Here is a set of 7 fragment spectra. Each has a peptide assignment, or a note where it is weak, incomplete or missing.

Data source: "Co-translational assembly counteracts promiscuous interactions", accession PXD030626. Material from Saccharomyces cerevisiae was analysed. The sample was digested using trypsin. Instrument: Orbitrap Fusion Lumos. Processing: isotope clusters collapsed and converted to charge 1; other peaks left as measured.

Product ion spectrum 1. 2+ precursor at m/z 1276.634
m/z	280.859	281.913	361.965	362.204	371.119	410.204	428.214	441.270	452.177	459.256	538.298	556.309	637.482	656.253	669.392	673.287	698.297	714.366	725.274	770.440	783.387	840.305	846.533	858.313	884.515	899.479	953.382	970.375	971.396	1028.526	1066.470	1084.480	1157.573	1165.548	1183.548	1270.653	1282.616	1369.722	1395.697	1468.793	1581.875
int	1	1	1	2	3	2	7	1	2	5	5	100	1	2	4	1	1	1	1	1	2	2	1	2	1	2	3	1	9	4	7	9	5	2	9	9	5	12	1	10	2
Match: D[Dehydrated]GESVDASDLLVVLEEETLPPSQK
Estimated confidence: 0.50
Also possible: DGES[Dehydrated]VDASDLLVVLEEETLPPSQK, 0.15; DGE[Dehydrated]SVDASDLLVVLEEETLPPSQK, 0.15
Peak annotations, assuming the first:
y3 362.20
b4 371.12
int PPSQ 410.20
int DLLV 441.27
b5-H2O 452.18
y4 459.26
y5-H2O 538.30
y5 556.31
b7 656.25
y6 669.39
b8-H2O 725.27
y7 770.44
b9-H2O 840.31
b9 858.31
y8 899.48
b10-H2O 953.38
b10 971.40
y9 1028.53
b11-H2O 1066.47
b11 1084.48
y10 1157.57
b12-H2O 1165.55
b12 1183.55
y11 1270.65
b13 1282.62
y12 1369.72
b14 1395.70
y13 1468.79
y14 1581.88

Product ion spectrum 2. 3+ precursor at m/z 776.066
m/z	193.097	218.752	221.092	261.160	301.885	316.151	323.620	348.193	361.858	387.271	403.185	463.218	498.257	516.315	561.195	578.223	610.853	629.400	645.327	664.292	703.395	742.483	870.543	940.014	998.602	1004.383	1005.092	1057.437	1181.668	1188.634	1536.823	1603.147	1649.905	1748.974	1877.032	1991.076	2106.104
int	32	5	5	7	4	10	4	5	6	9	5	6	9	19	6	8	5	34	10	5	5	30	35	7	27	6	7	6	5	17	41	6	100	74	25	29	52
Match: not identified

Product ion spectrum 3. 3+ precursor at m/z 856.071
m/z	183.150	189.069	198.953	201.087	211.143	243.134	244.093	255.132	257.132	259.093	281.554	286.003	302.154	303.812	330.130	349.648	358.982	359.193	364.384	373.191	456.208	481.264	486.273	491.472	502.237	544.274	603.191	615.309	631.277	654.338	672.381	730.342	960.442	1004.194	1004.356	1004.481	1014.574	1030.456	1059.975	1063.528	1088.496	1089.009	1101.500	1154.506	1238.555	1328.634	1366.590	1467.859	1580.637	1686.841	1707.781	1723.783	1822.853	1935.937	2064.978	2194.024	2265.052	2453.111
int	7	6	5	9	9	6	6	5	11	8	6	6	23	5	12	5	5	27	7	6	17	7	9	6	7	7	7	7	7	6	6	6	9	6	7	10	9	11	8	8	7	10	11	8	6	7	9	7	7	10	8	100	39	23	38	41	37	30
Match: not identified

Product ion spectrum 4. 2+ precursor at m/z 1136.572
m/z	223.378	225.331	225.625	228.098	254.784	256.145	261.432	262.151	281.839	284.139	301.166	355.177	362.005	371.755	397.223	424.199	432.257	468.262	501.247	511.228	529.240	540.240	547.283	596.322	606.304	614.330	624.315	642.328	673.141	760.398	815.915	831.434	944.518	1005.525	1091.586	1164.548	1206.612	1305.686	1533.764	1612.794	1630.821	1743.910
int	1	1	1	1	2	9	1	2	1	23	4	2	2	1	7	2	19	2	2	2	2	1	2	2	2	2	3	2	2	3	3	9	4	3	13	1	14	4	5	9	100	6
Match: SSAPWLPNNVDFIANVN[Deamidated]GISR
Estimated confidence: 0.99
Peak annotations:
b3-H2O 228.10
int PW-CO 256.15
y2 262.15
int PW 284.14
int APW 355.18
int PWL 397.22
y4 432.26
int APWL 468.26
a5 501.25
b5-H2O 511.23
b5 529.24
int PNNVD 540.24
y5 547.28
a6 614.33
b6-H2O 624.32
b6 642.33
y7 760.40
y15++ 815.92
y8 831.43
y9 944.52
y10 1091.59
y11 1206.61
y12 1305.69
y14 1533.76
y15 1630.82
y16 1743.91

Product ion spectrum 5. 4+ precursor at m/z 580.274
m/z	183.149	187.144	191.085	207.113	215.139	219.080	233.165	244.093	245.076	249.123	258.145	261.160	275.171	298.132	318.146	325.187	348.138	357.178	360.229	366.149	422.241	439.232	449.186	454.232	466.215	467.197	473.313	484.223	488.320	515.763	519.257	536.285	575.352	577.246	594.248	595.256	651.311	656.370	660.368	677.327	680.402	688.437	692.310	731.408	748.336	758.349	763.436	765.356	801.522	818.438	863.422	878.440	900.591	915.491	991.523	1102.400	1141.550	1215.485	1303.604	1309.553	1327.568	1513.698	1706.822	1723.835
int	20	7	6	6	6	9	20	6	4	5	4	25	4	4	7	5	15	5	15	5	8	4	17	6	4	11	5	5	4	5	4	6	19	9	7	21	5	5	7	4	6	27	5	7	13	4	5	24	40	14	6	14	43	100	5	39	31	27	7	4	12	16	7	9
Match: MSFTQPINEILILNDNFQK and an iron(III) ion in place of three protons (+52.911 Da), position not fixed by the fragments
Estimated confidence: 0.90
Peak annotations:
a2 191.09
b2 219.08
y2-NH3 258.15
y2 275.17
int PIN 325.19
b3-H2O 348.14
b3 366.15
y3 422.24
b4-H2O 449.19
b4 467.20
y4-NH3 519.26
y4 536.29
b5-H2O 577.25
b5 595.26
y5 651.31
b6 692.31
y6-NH3 748.34
y6 765.36
y7 878.44
y8 991.52
b11-H2O 1309.55
b11 1327.57
y12 1513.70
y14 1723.84

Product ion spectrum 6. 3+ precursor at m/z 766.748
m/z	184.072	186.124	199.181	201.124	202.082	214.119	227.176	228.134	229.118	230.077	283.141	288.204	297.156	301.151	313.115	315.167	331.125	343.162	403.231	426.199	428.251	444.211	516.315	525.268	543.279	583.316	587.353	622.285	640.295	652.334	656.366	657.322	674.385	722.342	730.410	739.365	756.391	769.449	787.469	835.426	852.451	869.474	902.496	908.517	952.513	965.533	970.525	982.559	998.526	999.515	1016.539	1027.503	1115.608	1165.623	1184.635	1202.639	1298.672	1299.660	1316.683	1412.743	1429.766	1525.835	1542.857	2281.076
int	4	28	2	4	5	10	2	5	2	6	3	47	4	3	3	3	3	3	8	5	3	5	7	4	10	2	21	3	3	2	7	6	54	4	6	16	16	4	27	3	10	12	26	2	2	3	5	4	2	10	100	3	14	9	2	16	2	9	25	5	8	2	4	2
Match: NVNN[Deamidated]TLVILNSVNDLSALDLR
Estimated confidence: 0.65
Also possible: NVN[Deamidated]NTLVILNSVNDLSALDLR, 0.30
Peak annotations, assuming the first:
int NS-H2O 184.07
a2 186.12
int IL-CO 199.18
int LS 201.12
int NS 202.08
b2 214.12
int IL 227.18
int LN 228.13
int DL 229.12
int NN[Deamidated] 230.08
int NSV-H2O 283.14
y2 288.20
int LNS-H2O 297.16
int NSV 301.15
int NN[Deamidated]T-H2O 313.12
int LNS 315.17
int NN[Deamidated]T 331.13
int NDL 343.16
y3 403.23
int ILNS 428.25
int NN[Deamidated]TL 444.21
y4 516.32
y5 587.35
b6-NH3 640.30
b6 657.32
y6 674.39
b7-NH3 739.37
b7 756.39
y7 787.47
b8-NH3 852.45
b8 869.47
y8 902.50
b9-NH3 965.53
b9 982.56
y9-H2O 998.53
y9-NH3 999.52
y9 1016.54
y10 1115.61
b11-H2O 1165.62
y11-H2O 1184.64
y11 1202.64
y12-H2O 1298.67
y12-NH3 1299.66
y12 1316.68
y13-NH3 1412.74
y13 1429.77
y14-NH3 1525.84
y14 1542.86

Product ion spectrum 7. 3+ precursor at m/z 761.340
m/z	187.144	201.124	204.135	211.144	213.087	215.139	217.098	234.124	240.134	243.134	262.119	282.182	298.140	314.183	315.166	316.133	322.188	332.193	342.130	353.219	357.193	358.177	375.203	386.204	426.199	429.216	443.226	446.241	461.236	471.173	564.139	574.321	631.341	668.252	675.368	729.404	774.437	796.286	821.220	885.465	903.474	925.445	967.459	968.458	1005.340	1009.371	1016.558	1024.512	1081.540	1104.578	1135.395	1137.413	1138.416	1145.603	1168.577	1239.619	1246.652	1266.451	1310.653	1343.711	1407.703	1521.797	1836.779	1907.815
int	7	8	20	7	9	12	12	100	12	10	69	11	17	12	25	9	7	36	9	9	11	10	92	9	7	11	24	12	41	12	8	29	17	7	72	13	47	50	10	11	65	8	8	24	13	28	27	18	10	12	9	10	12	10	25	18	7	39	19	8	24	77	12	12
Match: NFLAPAEPDEEIEVTIEQGK plus an iron(III) ion in place of three protons (+52.911 Da), site not determined
Estimated confidence: 0.90
Peak annotations:
int TI-CO 187.14
int VT 201.12
y2 204.14
int PD 213.09
int TI 215.14
a2 234.12
int APA 240.13
int EI 243.13
b2 262.12
int LAP 282.18
y3-H2O 314.18
y3-NH3 315.17
y3 332.19
int PDE 342.13
int LAPA 353.22
b3-H2O 357.19
b3-NH3 358.18
b3 375.20
b4-NH3 429.22
y4-H2O 443.23
b4 446.24
y4 461.24
int PDEE 471.17
y5 574.32
y6 675.37
y7 774.44
b7 796.29
y8-H2O 885.47
y8 903.47
y9 1016.56
b10 1137.41
b10 M+1 1138.42
y10 1145.60
b11 1266.45
y16 1836.78
y17 1907.82